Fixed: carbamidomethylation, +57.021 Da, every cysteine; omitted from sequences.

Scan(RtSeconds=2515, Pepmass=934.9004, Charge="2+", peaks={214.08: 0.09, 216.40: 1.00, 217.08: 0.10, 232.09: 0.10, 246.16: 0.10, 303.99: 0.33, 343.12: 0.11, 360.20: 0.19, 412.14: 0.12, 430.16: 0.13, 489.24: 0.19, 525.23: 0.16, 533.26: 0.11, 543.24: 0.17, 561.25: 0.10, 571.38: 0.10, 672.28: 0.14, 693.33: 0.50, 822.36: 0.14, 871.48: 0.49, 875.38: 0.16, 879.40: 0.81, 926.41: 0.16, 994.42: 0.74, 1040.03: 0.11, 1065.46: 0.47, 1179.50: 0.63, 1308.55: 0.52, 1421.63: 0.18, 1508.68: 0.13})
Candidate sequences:
* SGSESLENADGEGFENAR [very high]
PTMs: none
Formula: C74H113N23O34
Monoisotopic mass: 1867.7820 Da
Error: +2.3 ppm
Bonds covered: 13 of 17
Source protein: Immunity related GTPase Q (IRGQ, A0A3Q1MAH9)
Protein positions: 351-368
Taxon: Bos taurus
Precursor neutral mass: 1867.786 Da
Fragment matches: 879.40 y8+, 994.42 y9+, 1179.50 y11+, 1308.55 y12+, 693.33 y6+, 1065.46 y10+, 489.24 y4+, 360.20 y3+, 1421.63 y13+, 543.24 b6-H2O+, 875.38 b9+, 822.36 y7+, 672.28 b7-H2O+, 1508.68 y14+, 430.16 b5-H2O+, 343.12 b4-H2O+, 533.26 a6+, 232.09 b3+, 217.08 int. SE, 561.25 b6+, 246.16 y2+, 214.08 b3-H2O+

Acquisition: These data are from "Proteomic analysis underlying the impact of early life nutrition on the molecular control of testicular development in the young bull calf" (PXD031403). Origin (species): Bos taurus. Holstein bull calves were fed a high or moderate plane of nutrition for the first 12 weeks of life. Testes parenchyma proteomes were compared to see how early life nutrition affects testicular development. The sample: material: testes parenchyma. Proteins were digested with trypsin. How were the spectra acquired? On Q Exactive, using HCD.